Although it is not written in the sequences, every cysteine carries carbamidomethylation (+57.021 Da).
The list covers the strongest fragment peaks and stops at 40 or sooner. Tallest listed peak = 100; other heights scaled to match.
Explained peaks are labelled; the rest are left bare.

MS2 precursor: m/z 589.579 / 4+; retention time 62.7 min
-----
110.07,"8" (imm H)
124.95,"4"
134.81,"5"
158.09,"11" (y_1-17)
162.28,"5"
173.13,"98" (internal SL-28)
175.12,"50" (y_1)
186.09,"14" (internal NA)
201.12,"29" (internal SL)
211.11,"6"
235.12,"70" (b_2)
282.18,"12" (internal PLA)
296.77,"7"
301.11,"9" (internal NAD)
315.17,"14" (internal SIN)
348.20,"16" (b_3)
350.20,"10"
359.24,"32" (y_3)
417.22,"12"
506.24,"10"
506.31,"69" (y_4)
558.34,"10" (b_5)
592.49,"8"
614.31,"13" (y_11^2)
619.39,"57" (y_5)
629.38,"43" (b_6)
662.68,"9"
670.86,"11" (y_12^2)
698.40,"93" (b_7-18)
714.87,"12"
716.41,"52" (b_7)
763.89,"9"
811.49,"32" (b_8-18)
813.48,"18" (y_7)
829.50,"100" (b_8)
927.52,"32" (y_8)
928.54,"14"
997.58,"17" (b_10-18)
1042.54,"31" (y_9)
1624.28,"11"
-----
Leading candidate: PHLPLASLVSINADNGHLFALR
Chance of being right: 0.99
Modifications: none
Monoisotopic mass: 2354.2859 Da
Neutral mass: 2354.287 Da
Order taken from the database: P1-H2, P4-L5, V9-S10, N12-A13, G16-H17, A20-L21

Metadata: Sample species: Homo sapiens. These are HCD spectra.